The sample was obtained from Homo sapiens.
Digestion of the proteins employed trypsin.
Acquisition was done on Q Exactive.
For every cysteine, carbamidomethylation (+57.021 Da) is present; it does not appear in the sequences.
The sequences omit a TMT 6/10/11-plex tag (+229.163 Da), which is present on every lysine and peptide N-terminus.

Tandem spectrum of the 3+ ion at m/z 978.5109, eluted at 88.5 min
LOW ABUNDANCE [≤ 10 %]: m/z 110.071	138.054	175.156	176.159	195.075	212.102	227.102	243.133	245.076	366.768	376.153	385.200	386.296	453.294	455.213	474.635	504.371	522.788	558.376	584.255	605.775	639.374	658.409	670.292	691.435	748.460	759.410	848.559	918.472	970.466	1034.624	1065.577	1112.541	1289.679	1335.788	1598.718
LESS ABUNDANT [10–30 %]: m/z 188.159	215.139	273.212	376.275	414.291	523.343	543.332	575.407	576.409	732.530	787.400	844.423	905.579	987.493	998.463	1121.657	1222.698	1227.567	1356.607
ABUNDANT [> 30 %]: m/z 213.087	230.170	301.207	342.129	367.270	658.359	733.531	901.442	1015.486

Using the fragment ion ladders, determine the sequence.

The precursor ion (m/z 978.5109, charge 3+) has a neutral mass of 2932.511 Da.

Beginning at water plus a proton (19.018), read the y ions from the C-terminus:
y1 376.275: +357.257 = K(+229.16)
y2 733.531: +357.256 = K(+229.16)
y3 848.559: +115.028 = maybe D
y4 905.579: +57.020 = G
y5 1034.624: +129.045 = E
y6 1121.657: +87.033 = S
y7 1222.698: +101.041 = T
y8 1335.788: +113.090 = L/I
From the final y ion to the full peptide (MH+): 1597.73 = a gap, not read here

From the N-terminus, the b series, with one proton (1.007) as its origin:
b1 301.207: +300.200 = A with the terminal +229.16
b2 414.291: +113.084 = L/I
b3 543.332: +129.041 = E
b4 658.359: +115.027 = D
b5 787.400: +129.041 = E
b6 844.423: +57.023 = G
b7 901.442: +57.019 = G
b8 1015.486: +114.044 = N
b9 1112.541: +97.055 = P
b10 1227.567: +115.026 = D
b11 1356.607: +129.040 = E

Joining the ladders at b 1356.607 and y 1335.788: 242.13 = possibly E + L/I

What the steps support is ALEDEGGNPDE[242.13]LTSEG[115.028]KK; they leave the rest open. L = Leu or Ile.

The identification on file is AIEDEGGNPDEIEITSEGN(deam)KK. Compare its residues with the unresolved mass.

242.13 = IE (calculated 242.127)
115.028 = N(deam) (calculated 115.027)
Calculated mass 2932.512 Da; observed 2932.511 Da.

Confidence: confident
Peaks accounted for:
- NP internal, 212.102
- PD internal, 213.087
- IT internal, 215.139
- cleaved tag, 230.170
- IE internal, 243.133
- ED internal, 245.076
- a1+, 273.212
- b1+, 301.207
- PDE internal, 342.129
- y2++, 367.270
- y1+, 376.275
- a2+, 386.296
- b2+, 414.291
- y4++, 453.294
- PDEI internal, 455.213
- b3+, 543.332
- PDEIE internal, 584.255
- b4+, 658.359
- y2+, 733.531
- a5+, 759.410
- b5+, 787.400
- b6+, 844.423
- y3+, 848.559
- b7+, 901.442
- y4+, 905.579
- a8+, 987.493
- b8-NH3+, 998.463
- b8+, 1015.486
- y5+, 1034.624
- b9+, 1112.541
- y6+, 1121.657
- y7+, 1222.698
- b10+, 1227.567
- y8+, 1335.788
- b11+, 1356.607